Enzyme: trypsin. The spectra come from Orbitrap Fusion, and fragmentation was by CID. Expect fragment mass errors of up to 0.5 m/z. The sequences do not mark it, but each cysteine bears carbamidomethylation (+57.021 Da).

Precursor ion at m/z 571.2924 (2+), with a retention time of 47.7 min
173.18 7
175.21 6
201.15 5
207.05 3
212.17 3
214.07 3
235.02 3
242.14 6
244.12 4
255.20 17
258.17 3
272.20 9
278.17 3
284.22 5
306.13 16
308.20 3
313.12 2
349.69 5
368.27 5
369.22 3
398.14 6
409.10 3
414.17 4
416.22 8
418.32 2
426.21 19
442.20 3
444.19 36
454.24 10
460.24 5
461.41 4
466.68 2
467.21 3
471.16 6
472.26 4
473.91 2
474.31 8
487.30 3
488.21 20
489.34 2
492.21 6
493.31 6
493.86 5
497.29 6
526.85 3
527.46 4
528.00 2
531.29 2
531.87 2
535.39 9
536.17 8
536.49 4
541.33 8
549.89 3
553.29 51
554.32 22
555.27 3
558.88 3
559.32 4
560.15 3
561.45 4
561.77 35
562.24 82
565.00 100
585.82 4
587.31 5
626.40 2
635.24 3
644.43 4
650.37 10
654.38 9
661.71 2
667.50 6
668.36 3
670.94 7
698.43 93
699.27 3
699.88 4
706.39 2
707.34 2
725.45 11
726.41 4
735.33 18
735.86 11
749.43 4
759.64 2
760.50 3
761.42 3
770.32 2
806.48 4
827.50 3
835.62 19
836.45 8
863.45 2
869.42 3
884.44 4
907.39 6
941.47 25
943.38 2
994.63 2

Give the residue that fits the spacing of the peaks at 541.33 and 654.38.
The gap is 113.05, which matches leucine or isoleucine (L/I), residue mass 113.08.

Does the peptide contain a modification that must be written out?
No, there is none to report.

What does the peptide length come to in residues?
11 residues long.

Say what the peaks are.
* 175.21 = y1
* 488.21 = y4
* 698.43 = y6
* 827.50 = y7
* 884.44 = y8
* 941.47 = y9
* 201.15 = b2
* 258.17 = b3
* 444.19 = b5
* 541.33 = b6
* 654.38 = b7
* 426.21 = b5-H2O
* 173.18 = a2
* 416.22 = a5
* 562.24 = p-H2O^2
* 489.34 = y4 iso1
* 699.27 = y6 iso1

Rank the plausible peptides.
SLGGEPLPSER
Probability correct: 99%

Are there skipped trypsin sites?
None.

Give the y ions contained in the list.
y1, y4, y6, y7, y8 and y9.